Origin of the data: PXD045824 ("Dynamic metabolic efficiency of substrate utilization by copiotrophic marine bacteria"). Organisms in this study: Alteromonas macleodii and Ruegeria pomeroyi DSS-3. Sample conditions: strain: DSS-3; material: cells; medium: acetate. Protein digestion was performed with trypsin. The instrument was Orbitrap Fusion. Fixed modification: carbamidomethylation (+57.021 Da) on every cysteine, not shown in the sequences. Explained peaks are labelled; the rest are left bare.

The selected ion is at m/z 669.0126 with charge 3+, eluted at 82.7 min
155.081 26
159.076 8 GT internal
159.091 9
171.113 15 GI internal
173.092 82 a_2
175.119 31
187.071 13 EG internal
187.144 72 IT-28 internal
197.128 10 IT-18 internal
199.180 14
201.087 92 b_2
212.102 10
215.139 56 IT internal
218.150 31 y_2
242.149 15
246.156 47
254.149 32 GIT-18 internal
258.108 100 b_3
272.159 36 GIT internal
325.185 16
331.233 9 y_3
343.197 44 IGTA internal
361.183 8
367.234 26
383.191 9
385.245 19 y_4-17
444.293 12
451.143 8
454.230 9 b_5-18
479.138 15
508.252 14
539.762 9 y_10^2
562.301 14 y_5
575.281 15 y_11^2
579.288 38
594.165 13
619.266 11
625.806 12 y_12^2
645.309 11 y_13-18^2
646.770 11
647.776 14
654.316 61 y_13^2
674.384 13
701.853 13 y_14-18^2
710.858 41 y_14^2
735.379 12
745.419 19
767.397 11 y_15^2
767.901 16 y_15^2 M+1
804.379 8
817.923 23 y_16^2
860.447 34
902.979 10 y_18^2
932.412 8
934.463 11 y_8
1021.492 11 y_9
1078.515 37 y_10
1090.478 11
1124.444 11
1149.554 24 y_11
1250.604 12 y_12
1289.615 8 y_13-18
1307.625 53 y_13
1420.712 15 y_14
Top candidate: AEGITLIGTAGSDEKCALAK (confidence 99%)
Modified residues: only the fixed ones
Calculated mass: 2004.0198 Da
Mass error: -1.9 ppm
Backbone bonds with an ion: 14 of 19
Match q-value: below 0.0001
Organism: Ruegeria pomeroyi
Precursor neutral mass: 2004.016 Da
Residues the ladder does not order: A1-E2, D13-K15, C16-A17, A19-K20